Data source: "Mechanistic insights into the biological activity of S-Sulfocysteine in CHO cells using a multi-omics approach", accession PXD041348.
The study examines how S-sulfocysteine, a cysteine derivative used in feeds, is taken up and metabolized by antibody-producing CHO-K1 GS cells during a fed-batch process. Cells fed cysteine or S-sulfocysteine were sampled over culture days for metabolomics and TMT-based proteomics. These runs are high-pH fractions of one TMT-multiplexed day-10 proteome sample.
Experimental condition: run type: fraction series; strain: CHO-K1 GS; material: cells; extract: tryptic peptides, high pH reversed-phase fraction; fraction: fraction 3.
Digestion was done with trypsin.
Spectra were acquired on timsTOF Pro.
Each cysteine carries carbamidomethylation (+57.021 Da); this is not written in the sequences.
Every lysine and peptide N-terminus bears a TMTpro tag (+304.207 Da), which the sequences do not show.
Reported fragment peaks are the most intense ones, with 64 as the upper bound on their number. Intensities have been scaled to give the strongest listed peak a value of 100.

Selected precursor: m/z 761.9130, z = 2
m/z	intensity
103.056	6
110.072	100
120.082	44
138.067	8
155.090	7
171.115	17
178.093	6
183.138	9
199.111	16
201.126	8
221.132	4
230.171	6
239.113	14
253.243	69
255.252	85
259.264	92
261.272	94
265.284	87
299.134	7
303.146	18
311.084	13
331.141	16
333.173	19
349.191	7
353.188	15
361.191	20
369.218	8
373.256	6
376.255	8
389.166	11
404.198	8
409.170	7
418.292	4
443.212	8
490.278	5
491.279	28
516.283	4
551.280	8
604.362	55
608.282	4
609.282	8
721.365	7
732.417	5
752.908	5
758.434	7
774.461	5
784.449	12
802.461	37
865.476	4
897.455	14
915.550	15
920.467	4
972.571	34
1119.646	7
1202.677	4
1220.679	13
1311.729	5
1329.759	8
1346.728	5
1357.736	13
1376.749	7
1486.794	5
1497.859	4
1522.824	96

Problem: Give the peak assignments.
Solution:
ion	m/z
imm H	110.072
imm F	120.082
y2	303.146
y6(2+)	361.191
b1	376.255
y3	404.198
b2	491.279
internal PTLGF	516.283
b3	604.362
y5	608.282
y6	721.365
precursor-H2O(2+)	752.908
b5-H2O	784.449
b5	802.461
b6	915.550
b7	972.571
b8	1119.646
b9-H2O	1202.677
b9	1220.679
a10	1329.759
b10	1357.736
precursor	1522.824

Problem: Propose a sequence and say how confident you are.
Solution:
1. ADLPTLGFTHF (secure)

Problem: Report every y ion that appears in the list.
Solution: y2, y3, y5 and y6.

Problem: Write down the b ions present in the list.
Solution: b1, b2, b3, b5, b6, b7, b8, b9 and b10.